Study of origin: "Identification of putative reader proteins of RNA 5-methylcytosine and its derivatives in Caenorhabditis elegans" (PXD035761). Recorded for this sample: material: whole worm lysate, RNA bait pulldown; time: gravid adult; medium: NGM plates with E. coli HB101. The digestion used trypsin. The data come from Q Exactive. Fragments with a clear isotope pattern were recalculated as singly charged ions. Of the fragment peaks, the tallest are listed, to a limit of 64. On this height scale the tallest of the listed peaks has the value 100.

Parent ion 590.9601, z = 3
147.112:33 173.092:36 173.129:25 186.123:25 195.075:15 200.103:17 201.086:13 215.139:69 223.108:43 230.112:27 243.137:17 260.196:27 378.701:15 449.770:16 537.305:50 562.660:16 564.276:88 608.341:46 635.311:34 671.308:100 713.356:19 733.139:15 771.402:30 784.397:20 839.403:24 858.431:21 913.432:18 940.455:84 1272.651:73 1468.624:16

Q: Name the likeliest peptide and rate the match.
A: AEARNELESYAYNLK - 99%

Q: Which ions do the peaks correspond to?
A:
147.112,y1
260.196,y2
537.305,y4
608.341,y5
771.402,y6
858.431,y7
201.086,b2
671.308,b6
784.397,b7
913.432,b8
173.092,a2

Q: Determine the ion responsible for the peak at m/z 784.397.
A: For m/z 784.397, the assignment is b7: the first 7 residues (AEARNEL), charge 1+.

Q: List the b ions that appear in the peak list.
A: b2, b6, b7 and b8.

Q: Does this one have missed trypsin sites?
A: Missed sites: 1, after R4.

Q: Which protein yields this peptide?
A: Heat shock 70 kDa protein C (hsp-3, P27420), residues 564 to 578.